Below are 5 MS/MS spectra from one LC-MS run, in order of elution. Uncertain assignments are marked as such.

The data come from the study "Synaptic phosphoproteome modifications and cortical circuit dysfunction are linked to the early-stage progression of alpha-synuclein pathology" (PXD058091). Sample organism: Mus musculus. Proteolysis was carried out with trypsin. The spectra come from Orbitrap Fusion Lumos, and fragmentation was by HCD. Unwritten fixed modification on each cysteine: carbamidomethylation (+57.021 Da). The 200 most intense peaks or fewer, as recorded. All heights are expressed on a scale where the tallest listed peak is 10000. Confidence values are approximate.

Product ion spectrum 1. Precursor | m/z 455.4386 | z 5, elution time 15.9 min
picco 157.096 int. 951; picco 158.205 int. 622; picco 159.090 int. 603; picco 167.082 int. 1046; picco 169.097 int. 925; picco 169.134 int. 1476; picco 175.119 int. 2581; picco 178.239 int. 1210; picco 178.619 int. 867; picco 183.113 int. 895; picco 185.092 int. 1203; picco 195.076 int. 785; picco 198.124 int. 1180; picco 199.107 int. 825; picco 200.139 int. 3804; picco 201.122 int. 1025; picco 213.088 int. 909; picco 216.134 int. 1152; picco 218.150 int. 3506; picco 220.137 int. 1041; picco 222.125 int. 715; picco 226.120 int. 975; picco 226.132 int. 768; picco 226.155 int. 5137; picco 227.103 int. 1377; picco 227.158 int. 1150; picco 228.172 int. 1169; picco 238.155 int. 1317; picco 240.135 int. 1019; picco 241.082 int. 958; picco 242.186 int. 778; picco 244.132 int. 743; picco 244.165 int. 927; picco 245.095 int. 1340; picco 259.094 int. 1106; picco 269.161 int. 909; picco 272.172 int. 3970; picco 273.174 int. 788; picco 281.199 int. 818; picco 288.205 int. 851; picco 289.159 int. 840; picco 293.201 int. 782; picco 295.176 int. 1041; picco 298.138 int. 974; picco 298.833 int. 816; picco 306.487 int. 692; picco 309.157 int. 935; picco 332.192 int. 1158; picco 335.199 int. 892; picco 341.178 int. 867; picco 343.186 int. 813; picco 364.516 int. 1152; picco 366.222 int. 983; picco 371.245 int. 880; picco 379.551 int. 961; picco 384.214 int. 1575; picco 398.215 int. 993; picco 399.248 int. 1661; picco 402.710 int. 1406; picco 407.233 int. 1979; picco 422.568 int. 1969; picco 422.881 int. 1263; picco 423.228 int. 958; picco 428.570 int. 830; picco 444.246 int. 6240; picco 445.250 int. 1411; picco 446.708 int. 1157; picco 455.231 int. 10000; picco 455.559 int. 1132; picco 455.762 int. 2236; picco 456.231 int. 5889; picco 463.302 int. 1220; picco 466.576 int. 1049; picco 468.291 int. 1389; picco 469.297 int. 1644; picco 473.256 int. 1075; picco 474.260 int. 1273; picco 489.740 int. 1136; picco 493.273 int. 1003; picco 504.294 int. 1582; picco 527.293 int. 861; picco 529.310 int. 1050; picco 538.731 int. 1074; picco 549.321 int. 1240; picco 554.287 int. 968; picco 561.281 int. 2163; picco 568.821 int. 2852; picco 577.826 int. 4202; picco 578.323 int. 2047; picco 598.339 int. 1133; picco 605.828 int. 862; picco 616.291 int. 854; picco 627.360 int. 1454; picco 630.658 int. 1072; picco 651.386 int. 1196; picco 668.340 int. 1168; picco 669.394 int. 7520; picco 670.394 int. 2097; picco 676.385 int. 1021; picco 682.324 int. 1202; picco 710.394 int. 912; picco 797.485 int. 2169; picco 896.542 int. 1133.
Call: AKSPM[Oxidation]PKS[Phospho]PVEEVKPKPEAK
Confidence: 85%
Runners-up: AKS[Phospho]PM[Oxidation]PKSPVEEVKPKPEAK (prob. 10%)
Too few site-determining ions to place the modification firmly.
PTMs: oxidation on M5 and phosphorylation on S8
Formula: C97H166N25O33PS
Monoisotopic mass: 2272.1538 Da
Organism: Mus musculus
Peak labels for the first candidate: b2-NH3 183.113 | b2 200.139 | y2-NH3 201.122 | y2 218.150 | b3-H2O 269.161 | internal PEA 298.138 | y6++ 335.199 | y7++ 399.248 | y4 444.246 | y4 13C 445.250 | y9-H2O++ 504.294 | y10-H2O++ 568.821 | y10++ 577.826 | y10++ 13C 578.323 | y11++ 627.360 | y16+++ 630.658 | y6-H2O 651.386 | y6 669.394 | y6 13C 670.394 | y13-H3PO4++ 710.394 | y7 797.485

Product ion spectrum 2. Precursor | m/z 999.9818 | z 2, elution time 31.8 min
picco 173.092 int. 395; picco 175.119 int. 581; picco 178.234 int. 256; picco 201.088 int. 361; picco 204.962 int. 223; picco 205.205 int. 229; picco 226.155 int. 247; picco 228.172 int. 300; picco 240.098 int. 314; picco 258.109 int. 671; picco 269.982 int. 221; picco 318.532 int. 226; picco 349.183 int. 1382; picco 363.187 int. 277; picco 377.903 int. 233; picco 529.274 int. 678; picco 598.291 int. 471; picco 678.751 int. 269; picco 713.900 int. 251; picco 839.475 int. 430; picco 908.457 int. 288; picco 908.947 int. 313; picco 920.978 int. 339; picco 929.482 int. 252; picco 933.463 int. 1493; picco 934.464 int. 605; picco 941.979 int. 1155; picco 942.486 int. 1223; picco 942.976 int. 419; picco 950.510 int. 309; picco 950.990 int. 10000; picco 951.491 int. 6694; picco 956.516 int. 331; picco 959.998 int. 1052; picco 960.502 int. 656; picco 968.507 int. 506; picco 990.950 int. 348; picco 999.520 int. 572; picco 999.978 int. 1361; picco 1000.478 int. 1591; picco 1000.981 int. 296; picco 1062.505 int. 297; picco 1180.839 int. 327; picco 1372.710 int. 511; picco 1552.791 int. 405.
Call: LSRGDS[Phospho]LKEPTSIADSSR
Confidence: 90%
PTMs: phosphorylation on S6
Formula: C78H136N25O34P
Monoisotopic mass: 1997.9419 Da
Organism: Mus musculus
Peak labels: y1 175.119 | y3 349.183 | b5 529.274 | b6-H3PO4 598.291 | b8-H3PO4 839.475 | y9 933.463 | y9 13C 934.464 | precursor-H3PO4++ 950.990 | precursor-H3PO4++ 13C 951.491 | b9-H3PO4 968.507 | precursor++ 999.978 | precursor++ 13C 1000.478 | precursor++ 13C2 1000.981 | y10 1062.505 | y13-H3PO4 1372.710 | b15-H3PO4 1552.791

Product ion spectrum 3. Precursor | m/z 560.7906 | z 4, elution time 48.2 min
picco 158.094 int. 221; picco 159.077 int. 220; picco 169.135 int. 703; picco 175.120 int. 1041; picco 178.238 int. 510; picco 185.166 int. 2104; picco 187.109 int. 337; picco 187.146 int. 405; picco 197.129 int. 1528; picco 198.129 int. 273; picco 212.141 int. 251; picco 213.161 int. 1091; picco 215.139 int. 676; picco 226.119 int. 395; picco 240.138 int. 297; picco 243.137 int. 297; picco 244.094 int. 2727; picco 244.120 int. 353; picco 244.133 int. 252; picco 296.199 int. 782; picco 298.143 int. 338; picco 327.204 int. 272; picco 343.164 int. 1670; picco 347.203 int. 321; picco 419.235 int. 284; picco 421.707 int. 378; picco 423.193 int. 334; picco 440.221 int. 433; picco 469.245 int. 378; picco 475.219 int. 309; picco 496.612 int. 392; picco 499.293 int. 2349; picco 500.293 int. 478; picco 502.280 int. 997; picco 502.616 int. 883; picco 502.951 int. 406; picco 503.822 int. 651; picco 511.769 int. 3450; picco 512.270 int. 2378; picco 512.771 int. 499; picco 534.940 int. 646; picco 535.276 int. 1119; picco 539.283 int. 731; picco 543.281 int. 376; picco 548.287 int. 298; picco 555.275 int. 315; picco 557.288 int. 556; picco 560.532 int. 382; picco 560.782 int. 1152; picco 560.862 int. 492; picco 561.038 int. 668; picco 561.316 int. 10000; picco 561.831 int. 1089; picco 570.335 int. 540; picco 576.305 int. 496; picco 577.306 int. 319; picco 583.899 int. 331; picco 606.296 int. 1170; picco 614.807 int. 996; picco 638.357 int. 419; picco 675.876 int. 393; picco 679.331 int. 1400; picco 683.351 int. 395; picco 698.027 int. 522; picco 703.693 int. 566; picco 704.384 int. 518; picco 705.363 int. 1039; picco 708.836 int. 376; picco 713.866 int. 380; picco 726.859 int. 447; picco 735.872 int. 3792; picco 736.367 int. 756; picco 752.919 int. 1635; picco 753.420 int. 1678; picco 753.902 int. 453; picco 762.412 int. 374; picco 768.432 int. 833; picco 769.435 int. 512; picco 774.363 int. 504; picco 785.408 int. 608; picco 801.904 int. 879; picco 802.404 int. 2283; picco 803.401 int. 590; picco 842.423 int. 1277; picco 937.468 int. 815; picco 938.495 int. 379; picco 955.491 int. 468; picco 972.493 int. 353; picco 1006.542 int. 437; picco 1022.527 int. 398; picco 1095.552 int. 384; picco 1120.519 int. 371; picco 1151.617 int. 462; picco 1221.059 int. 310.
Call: DQVPVVPGSLKGQS[Phospho]PTAPGPTK
Confidence: 95%
PTMs: phosphorylation on S14
Formula: C95H159N26O34P
Monoisotopic mass: 2239.1250 Da
Organism: Mus musculus
Peak labels: internal APG 226.119 | b2 244.094 | internal VPV 296.199 | y3-H2O 327.204 | b3 343.164 | y9-H3PO4++ 419.235 | b4-NH3 423.193 | b4 440.221 | y5 499.293 | y5 13C 500.293 | y11-H3PO4++ 511.769 | y11-H3PO4++ 13C 512.270 | y11-H3PO4++ 13C2 512.771 | y16+++ 534.940 | y16+++ 13C 535.276 | b5 539.283 | y6 570.335 | b6 638.357 | y14-H3PO4++ 675.876 | y15-H3PO4++ 704.384 | y16-H3PO4++ 752.919 | y16-H3PO4++ 13C 753.420 | y8 768.432 | y8 13C 769.435 | y16++ 801.904 | y17-H2O++ 842.423 | y11-H3PO4 1022.527 | y11 1120.519

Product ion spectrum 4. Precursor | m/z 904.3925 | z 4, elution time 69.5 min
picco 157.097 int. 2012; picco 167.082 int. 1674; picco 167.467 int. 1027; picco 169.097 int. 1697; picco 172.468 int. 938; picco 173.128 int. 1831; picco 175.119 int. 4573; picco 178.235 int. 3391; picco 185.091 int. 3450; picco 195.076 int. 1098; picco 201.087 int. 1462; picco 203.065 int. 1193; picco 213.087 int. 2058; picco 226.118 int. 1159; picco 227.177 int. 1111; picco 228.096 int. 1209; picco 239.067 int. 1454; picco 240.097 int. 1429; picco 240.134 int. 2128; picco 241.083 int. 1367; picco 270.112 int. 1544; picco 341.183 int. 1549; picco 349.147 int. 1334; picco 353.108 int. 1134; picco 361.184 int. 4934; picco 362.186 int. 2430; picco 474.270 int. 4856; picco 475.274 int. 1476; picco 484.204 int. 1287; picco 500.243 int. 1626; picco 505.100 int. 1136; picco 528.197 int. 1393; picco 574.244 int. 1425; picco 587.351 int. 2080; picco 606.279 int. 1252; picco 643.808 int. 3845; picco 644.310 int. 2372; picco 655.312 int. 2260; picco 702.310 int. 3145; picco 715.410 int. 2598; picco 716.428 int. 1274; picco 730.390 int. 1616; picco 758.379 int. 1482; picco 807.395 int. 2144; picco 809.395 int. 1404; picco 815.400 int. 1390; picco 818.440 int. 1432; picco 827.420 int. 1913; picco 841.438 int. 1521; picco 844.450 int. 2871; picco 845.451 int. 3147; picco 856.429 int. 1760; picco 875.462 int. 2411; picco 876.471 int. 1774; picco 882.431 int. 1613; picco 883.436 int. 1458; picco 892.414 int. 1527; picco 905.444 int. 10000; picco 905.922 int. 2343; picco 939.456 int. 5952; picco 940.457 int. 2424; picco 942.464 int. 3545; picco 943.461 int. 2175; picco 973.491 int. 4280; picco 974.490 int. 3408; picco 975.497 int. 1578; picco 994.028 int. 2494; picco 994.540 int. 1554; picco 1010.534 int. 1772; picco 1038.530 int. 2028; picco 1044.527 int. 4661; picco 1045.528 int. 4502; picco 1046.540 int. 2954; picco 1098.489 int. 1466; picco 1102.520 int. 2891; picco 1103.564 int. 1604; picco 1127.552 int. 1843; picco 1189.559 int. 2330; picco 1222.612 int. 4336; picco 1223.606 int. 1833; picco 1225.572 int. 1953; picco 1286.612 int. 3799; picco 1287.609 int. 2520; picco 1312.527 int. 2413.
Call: VDGPDVALKDS[Phospho]DQVAQSDGEES[Phospho]PAAEEQLLGER
Confidence: 50%
Runners-up: VDGPDVALKDSDQVAQS[Phospho]DGEES[Phospho]PAAEEQLLGER (prob. 20%); VDGPDVALKDS[Phospho]DQVAQS[Phospho]DGEESPAAEEQLLGER (prob. 20%)
Too few site-determining ions to place the modification firmly.
Organism: Mus musculus
Peak labels for the first candidate: y1 175.119 | internal PAA 240.134 | y3 361.184 | y3 13C 362.186 | y4 474.270 | y4 13C 475.274 | b5 484.204 | y5 587.351 | y6 715.410 | y7-NH3 827.420 | y7 844.450 | y8 973.491 | y8 13C 974.490 | y8 13C2 975.497 | y9 1044.527 | y9 13C 1045.528 | y9 13C2 1046.540 | b25-H2O++ 1312.527

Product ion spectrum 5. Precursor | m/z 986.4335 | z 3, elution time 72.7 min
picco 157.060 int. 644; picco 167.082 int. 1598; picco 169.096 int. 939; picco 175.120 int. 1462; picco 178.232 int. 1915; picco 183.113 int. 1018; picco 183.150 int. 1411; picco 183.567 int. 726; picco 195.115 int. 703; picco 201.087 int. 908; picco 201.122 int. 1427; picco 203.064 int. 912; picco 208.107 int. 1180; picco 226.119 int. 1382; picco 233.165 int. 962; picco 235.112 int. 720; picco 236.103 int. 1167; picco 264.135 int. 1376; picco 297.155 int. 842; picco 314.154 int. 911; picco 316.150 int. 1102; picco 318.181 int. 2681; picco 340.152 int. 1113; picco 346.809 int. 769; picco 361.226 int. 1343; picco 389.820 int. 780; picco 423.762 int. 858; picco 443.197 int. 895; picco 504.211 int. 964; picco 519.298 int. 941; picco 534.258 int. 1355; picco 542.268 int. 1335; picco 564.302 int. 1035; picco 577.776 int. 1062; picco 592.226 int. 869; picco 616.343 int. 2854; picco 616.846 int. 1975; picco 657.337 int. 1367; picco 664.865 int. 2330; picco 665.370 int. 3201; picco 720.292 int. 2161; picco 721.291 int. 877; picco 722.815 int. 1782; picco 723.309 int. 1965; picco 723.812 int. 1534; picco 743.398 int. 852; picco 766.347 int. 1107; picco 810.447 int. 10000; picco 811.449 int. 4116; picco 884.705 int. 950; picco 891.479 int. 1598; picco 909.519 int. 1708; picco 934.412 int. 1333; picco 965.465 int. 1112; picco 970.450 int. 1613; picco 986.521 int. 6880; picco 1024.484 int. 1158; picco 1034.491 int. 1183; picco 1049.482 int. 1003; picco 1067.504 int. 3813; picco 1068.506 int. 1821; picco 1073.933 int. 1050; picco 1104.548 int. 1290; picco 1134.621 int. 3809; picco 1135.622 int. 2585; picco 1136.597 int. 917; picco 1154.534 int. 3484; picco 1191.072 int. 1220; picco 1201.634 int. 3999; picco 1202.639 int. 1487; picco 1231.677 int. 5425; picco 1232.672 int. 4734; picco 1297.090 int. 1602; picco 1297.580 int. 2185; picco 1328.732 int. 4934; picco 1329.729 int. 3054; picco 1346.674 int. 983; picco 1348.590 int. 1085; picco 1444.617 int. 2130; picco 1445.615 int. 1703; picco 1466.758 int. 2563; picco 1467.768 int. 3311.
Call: SDIS[Phospho]PLTPRESS[Phospho]PLYSPGFSDSTSAAK
Confidence: 40%
Runners-up: SDISPLT[Phospho]PRESS[Phospho]PLYSPGFSDSTSAAK (prob. 10%); SDIS[Phospho]PLT[Phospho]PRESSPLYSPGFSDSTSAAK (prob. 10%); SDIS[Phospho]PLTPRES[Phospho]SPLYSPGFSDSTSAAK (prob. 10%)
Too few site-determining ions to place the modification firmly.
Peak labels for the first candidate: y2-NH3 201.122 | b2 203.064 | b3 316.150 | y11++ 534.258 | y6 564.302 | y12++ 577.776 | y8 766.347 | y10 970.450 | y11-H2O 1049.482 | y11 1067.504 | y11 13C 1068.506 | y12 1154.534